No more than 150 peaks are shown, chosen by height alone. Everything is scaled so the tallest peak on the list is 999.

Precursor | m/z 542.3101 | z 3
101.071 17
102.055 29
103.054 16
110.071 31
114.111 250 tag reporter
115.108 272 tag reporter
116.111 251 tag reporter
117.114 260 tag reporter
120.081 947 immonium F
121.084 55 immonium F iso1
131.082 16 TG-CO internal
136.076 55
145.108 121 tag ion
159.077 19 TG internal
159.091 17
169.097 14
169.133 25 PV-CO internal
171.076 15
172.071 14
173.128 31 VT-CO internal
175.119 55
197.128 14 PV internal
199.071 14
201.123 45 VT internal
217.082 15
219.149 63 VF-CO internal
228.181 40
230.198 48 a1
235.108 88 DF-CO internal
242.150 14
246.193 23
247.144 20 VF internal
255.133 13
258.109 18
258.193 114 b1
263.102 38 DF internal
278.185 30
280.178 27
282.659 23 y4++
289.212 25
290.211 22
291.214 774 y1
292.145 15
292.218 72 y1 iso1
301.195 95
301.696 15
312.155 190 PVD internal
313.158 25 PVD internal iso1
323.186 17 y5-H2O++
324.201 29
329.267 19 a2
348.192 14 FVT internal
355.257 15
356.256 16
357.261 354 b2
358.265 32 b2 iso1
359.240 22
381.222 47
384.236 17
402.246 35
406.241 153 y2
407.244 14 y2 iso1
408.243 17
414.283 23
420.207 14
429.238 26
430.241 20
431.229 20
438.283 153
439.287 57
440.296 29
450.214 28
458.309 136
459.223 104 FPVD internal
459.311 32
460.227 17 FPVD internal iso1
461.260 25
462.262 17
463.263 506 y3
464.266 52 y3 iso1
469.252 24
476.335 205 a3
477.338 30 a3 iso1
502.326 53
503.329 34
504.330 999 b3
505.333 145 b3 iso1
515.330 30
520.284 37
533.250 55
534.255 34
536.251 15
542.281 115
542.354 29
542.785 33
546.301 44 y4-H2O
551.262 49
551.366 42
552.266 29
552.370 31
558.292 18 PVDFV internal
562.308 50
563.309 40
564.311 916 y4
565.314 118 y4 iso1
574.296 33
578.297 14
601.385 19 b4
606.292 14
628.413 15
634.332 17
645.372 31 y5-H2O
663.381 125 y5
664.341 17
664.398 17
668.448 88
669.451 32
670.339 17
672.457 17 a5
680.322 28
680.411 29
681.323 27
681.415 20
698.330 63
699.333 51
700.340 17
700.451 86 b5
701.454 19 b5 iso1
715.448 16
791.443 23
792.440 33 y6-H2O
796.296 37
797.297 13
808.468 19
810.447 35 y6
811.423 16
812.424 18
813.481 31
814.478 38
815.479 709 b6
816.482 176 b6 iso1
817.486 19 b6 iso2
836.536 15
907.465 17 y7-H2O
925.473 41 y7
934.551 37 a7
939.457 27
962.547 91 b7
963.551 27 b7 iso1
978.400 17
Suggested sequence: [iTRAQ4plex]-IVFPVDFVTGDK[iTRAQ4plex]
How sure: secure
Modified residues: an iTRAQ 4-plex tag on the N-terminus and an iTRAQ 4-plex tag on K12
Precursor mass error: -1.9 ppm
Share of listed intensity explained: 76%
Backbone bonds with an ion: 11 of 11
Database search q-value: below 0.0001
Protein's organism: Mus musculus
Observed mass: 1623.908 Da

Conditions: Sample organism: Mus musculus. Sample details: material: sperm; itraq mix: Cmtm4 knockout and wild type. Digested with trypsin. Instrument | Q Exactive.